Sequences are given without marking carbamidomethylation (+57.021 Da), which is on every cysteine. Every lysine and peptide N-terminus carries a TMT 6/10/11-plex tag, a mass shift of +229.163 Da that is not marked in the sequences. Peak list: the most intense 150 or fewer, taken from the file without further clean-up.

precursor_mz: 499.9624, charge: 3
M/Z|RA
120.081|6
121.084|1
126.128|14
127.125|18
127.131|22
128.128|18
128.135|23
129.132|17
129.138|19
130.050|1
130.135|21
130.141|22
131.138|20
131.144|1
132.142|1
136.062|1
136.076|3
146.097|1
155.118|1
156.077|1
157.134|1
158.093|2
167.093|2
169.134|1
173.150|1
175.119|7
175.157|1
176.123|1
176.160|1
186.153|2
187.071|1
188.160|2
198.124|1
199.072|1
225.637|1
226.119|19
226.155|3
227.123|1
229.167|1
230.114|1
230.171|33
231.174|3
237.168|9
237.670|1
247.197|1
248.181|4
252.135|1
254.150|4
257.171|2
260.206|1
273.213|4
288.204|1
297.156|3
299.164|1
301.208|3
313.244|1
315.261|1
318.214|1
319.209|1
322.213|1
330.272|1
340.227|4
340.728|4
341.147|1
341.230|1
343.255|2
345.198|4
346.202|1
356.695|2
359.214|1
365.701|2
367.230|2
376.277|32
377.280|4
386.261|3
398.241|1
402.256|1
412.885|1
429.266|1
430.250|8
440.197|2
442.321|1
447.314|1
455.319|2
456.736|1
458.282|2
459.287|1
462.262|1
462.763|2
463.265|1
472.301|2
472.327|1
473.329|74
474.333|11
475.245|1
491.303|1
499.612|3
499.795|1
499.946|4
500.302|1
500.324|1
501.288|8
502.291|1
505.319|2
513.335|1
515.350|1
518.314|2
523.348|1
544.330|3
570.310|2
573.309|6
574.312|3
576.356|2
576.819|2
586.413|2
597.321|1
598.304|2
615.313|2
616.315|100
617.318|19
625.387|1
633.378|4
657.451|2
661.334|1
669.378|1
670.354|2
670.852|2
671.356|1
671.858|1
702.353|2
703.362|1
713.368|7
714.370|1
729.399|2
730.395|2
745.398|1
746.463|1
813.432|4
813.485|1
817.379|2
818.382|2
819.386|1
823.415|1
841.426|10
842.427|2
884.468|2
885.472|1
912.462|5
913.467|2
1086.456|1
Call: AEADPQAIPK
Match probability: 99%
Mods: only the fixed ones; Formula: C61[13C]8H114N14[15N]2O20; Precursor mass error: +3.3 ppm; Intensity explained: 75%; Cleavages seen: 8 of 9; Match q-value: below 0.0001; Source protein: Methyl-CpG-binding protein 2 (Mecp2, Q9Z2D6); Taxon: Mus musculus; Order not shown by the fragments: A3-D4
Matched peaks: tag reporter = 126.128 | tag reporter = 127.125 | tag reporter = 127.131 | tag reporter = 128.128 | tag reporter = 128.135 | tag reporter = 129.132 | tag reporter = 129.138 | tag reporter = 130.135 | tag reporter = 130.141 | tag reporter = 131.138 | tag reporter = 131.144 | tag reporter isotope = 132.142 | int. AD = 187.071 | int. PQ-CO = 198.124 | int. PQ = 226.119 | int. PQ isotope = 227.123 | intact tag = 230.171 | intact tag isotope = 231.174 | y2^2 = 237.168 | y2^2 isotope = 237.670 | a1 = 273.213 | int. PQA = 297.156 | b1 = 301.208 | int. DPQ = 341.147 | y1 = 376.277 | y1 isotope = 377.280 | a2 = 402.256 | b2 = 430.250 | y2-H2O = 455.319 | y2 = 473.329 | y2 isotope = 474.333 | y3 = 586.413 | b4-H2O = 598.304 | b4 = 616.315 | b4 isotope = 617.318 | y4 = 657.451 | b5 = 713.368 | b5 isotope = 714.370 | a6 = 813.432 | b6-H2O = 823.415 | b6 = 841.426 | b6 isotope = 842.427 | a7 = 884.468 | a7 isotope = 885.472 | b7 = 912.462 | b7 isotope = 913.467

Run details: The material is from Mus musculus. Experimental condition: material: spinal cord, Triton X-100 insoluble fraction; extract: 0.5% Triton X-100 insoluble fraction. Proteolysis: trypsin. Mass spectrometer used: Orbitrap Fusion Lumos.